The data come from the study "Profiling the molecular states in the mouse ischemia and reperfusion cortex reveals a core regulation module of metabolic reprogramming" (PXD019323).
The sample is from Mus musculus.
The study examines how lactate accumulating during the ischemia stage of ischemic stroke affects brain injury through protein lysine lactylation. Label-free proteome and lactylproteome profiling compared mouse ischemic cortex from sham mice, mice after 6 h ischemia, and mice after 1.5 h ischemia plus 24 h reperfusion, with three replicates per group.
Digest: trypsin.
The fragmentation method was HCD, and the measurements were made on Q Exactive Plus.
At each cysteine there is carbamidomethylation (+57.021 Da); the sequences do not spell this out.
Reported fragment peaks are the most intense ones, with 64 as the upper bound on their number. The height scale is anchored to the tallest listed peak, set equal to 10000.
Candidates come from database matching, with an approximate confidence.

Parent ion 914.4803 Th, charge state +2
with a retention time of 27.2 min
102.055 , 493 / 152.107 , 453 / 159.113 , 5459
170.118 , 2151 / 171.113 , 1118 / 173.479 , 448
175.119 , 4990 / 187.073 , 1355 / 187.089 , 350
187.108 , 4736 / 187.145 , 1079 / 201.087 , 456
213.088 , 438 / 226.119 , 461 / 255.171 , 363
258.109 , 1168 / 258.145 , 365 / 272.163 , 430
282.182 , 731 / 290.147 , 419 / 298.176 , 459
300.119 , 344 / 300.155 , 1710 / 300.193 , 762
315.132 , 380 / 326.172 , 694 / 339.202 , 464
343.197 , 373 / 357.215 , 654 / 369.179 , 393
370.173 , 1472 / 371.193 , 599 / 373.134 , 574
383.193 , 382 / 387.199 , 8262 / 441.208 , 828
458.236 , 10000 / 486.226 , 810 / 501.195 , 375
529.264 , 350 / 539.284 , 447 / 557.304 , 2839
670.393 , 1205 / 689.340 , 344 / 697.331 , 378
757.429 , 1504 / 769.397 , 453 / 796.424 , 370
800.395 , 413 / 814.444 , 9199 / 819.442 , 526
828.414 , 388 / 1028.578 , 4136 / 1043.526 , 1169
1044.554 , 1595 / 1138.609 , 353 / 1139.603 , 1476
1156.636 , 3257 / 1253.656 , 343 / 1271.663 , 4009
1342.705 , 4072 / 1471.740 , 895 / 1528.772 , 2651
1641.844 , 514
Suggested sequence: SVLGEADQK(+86.04)GSLVAPDR
Estimated probability: 90%
Theoretical neutral mass: 1826.9374 Da | Precursor mass error: +4.7 ppm | Share of listed intensity explained: 86% | Bonds covered: 14 of 16 | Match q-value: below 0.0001 | From protein: Alanine--tRNA ligase, cytoplasmic (Aars1, Q8BGQ7) | Location: 617-633 | Protein's organism: Mus musculus | Order taken from the database: S1-V2, A6-D7
What each peak is:
458.236 → y4
814.444 → y8
387.199 → y3
159.113 → a2
175.119 → y1
187.108 → b2
1028.578 → y9
1342.705 → y12
1271.663 → b12
1156.636 → y10
557.304 → y5
1528.772 → y14
300.155 → internal-LGE
757.429 → y7
1139.603 → y10-NH3
370.173 → y3-NH3
187.073 → internal-GE
670.393 → y6
258.109 → internal-GEA
171.113 → internal-LG
1471.740 → y13
441.208 → y4-NH3
300.193 → b3
282.182 → b3-H2O
357.215 → b4
371.193 → internal-LGEA
373.134 → internal-GEAD
1641.844 → y15
102.055 → imm(E)
339.202 → b4-H2O
201.087 → internal-EA
539.284 → b6-H2O
213.088 → internal-PD
272.163 → internal-K(+86.04)G
290.147 → y2
383.193 → internal-VAPD
315.132 → internal-ADQ
343.197 → internal-QK(+86.04)
796.424 → y8-H2O
258.145 → internal-GSL
1138.609 → y10-H2O
529.264 → internal-ADQK(+86.04)
1253.656 → b12-H2O